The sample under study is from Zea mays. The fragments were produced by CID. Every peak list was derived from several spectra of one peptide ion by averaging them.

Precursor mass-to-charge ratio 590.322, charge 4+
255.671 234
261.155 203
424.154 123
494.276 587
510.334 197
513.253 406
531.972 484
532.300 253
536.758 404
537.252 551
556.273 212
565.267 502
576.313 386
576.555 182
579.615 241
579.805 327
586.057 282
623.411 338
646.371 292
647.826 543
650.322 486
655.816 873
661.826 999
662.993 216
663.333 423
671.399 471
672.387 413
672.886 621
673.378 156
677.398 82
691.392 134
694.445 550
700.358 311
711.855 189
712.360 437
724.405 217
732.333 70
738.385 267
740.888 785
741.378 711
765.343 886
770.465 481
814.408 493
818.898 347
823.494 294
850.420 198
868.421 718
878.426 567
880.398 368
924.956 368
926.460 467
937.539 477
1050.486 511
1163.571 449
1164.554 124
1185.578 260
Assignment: GGGDHLIDLHGLHVNEAIHILK (0.99)
Modifications: none; Elemental formula: C105H168N32O30; Explained intensity: 47%; Backbone bonds with an ion: 15 of 21; Order taken from the database: G1-D4, H19-I20, L21-K22
Ion assignments:
255.671 234 y4^2
261.155 203 none
424.154 123 b5
494.276 587 y13^3
510.334 197 y4
513.253 406 none
531.972 484 y14^3
532.300 253 y14^3+i
536.758 404 b11^2
537.252 551 none
556.273 212 none
565.267 502 none
576.313 386 none
576.555 182 none
579.615 241 none
579.805 327 none
586.057 282 parent-NH3^4
623.411 338 y5
646.371 292 none
647.826 543 none
650.322 486 b7
655.816 873 none
661.826 999 b13^2
662.993 216 none
663.333 423 none
671.399 471 none
672.387 413 y12^2
672.886 621 y12^2+i
673.378 156 y12^2+2i
677.398 82 none
691.392 134 y18^3
694.445 550 y6
700.358 311 b20^3
711.855 189 none
712.360 437 none
724.405 217 none
732.333 70 none
738.385 267 none
740.888 785 none
741.378 711 none
765.343 886 b8
770.465 481 none
814.408 493 none
818.898 347 none
823.494 294 y7
850.420 198 a9
868.421 718 b17^2
878.426 567 b9
880.398 368 none
924.956 368 b18^2
926.460 467 none
937.539 477 y8
1050.486 511 none
1163.571 449 none
1164.554 124 none
1185.578 260 b12